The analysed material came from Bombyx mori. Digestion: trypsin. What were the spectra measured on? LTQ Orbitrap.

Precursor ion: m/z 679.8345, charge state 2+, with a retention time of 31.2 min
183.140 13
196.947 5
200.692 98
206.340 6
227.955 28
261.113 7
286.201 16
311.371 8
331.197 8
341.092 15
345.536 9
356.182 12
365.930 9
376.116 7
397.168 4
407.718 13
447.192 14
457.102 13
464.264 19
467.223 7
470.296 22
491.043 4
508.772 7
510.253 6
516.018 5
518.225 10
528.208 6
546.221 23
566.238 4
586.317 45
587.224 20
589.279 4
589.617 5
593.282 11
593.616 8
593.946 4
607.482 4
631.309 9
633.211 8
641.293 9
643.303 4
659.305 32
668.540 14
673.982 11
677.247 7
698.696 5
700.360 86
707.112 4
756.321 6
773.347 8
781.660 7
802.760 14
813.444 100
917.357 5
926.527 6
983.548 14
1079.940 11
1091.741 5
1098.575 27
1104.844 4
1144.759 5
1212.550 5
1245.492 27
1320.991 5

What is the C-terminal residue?
K = lysine.

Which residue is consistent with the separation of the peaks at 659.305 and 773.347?
The two peaks differ by 114.042; this matches asparagine (N), residue mass 114.043.

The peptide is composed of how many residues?
Residues: 13.

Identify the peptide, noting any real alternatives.
MQ[Deamidated]DGLINPEAAAK
Assignment confidence: high

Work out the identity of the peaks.
376.116 b3+, 518.225 a5+, 528.208 b5-H2O+, 546.221 b5+, 586.317 y6+, 631.309 a6+, 641.293 b6-H2O+, 659.305 b6+, 700.360 y7+, 756.321 b7-NH3+, 773.347 b7+, 813.444 y8+, 926.527 y9+, 983.548 y10+, 1098.575 y11+, 1212.550 b12+

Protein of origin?
Arylphorin (733005, Q1HPP4), residues 184 to 196.